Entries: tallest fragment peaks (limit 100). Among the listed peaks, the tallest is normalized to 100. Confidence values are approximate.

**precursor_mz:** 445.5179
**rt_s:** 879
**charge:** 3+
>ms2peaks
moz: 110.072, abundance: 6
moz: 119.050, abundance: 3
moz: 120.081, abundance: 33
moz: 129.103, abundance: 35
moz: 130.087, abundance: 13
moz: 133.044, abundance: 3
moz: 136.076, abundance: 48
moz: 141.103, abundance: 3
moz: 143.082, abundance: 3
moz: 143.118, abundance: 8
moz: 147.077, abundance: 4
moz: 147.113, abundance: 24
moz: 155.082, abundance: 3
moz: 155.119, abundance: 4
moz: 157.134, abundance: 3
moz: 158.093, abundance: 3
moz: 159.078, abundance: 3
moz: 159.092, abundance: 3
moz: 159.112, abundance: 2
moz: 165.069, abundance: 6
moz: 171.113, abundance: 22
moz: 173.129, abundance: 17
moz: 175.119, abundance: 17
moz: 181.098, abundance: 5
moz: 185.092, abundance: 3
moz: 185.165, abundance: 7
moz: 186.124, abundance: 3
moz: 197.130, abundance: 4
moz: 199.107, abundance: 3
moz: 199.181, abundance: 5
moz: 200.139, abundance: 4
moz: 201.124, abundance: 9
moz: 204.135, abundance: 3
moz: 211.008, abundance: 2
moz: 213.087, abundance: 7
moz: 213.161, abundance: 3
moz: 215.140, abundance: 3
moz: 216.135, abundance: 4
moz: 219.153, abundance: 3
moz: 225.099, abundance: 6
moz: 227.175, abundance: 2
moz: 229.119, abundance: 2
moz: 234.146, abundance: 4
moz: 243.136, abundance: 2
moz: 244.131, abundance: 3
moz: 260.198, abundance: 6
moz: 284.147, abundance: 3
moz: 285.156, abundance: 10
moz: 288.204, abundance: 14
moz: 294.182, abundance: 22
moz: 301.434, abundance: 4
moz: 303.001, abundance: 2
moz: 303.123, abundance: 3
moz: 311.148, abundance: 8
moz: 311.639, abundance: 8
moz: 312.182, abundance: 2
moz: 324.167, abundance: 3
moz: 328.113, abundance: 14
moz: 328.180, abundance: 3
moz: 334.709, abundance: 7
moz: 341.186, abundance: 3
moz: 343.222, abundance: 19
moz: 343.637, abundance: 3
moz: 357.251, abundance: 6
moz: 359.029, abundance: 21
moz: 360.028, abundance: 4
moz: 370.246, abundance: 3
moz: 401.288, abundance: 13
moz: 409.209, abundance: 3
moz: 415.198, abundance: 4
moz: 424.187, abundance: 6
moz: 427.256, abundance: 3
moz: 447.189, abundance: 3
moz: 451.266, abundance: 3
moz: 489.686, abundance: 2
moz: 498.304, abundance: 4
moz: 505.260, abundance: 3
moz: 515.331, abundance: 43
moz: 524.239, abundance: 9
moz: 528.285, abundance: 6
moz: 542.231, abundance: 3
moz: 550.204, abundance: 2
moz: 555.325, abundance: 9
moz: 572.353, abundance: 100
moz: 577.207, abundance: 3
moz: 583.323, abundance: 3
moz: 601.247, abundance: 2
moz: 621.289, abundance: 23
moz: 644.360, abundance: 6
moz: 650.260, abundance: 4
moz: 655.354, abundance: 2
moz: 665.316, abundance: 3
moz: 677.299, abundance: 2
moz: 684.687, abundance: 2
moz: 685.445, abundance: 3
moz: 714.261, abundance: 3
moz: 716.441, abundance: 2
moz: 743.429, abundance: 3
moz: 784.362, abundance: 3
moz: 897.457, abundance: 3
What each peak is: y1 (147.11) | y2 (294.18) | y3 (409.21) | y4 (524.24) | y5 (621.29) | y5^2 (311.15) | b5 (714.26) | y1-H2O (129.10) | y1-NH3 (130.09) | b5-CH4SO (650.26) | prec-CH4SO^3 (424.19) | int(PDD) (328.11) | imm. F (120.08) | imm. C(cam) (133.04) | imm. Y (136.08)
Leading candidate: M[Oxidation]C[Carbamidomethyl]DKYPDDFK, 99%
Modified residues: oxidation on M1 and carbamidomethylation on C2
Molecular formula: C57H83N13O20S2
Mass error: -0.0 ppm
Share of listed intensity explained: 31%
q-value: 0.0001
Order not shown by the fragments: M1-Y5

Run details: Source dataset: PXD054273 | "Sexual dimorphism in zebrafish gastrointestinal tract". Sample from Danio rerio. For digestion, trypsin was used. Instrument and fragmentation method: Q Exactive HF, HCD.